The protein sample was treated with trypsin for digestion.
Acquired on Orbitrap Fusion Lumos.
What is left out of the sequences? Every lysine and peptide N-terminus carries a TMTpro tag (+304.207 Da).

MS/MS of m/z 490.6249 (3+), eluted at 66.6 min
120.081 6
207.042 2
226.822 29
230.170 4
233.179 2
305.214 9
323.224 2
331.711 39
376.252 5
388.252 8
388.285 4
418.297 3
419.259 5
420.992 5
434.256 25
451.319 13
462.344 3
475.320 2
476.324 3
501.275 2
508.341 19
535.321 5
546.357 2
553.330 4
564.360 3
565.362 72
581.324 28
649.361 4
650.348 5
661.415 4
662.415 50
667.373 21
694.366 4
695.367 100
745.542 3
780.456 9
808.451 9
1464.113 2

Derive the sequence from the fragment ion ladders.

Precursor m/z 490.6249, charge 3+, neutral mass 1468.853 Da.

Reading from the C-terminal end, the y series starts at water plus a proton (19.018):
y1 451.319: +432.301 = K(+304.21)
y2 508.341: +57.022 = G
y3 565.362: +57.021 = G
y4 662.415: +97.053 = P
Remaining mass between the last y ion and MH+: 807.45 = residues not identified by this step

b series, N-terminal end first, starting from the mass of a proton (1.007):
b1 434.256: +433.249 = maybe E, after taking off the terminal +304.21
b2 581.324: +147.068 = F
b3 695.367: +114.043 = N
b4 808.451: +113.084 = L/I

Partial sequence: [gap 433.249]FNLPGGK. L is written for L/I.

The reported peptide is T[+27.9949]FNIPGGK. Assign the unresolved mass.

433.249 = [+304.2071]-T[+27.9949] (calculated 433.250)
Total: 1468.854 Da calculated, 1468.853 Da from the precursor.

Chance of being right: 85%
Marked peaks:
120.081 immonium F
305.214 intact tag
331.711 y4++
388.252 y5++
434.256 b1
451.319 y1
508.341 y2
553.330 a2
565.362 y3
581.324 b2
662.415 y4
667.373 a3
695.367 b3
780.456 a4
808.451 b4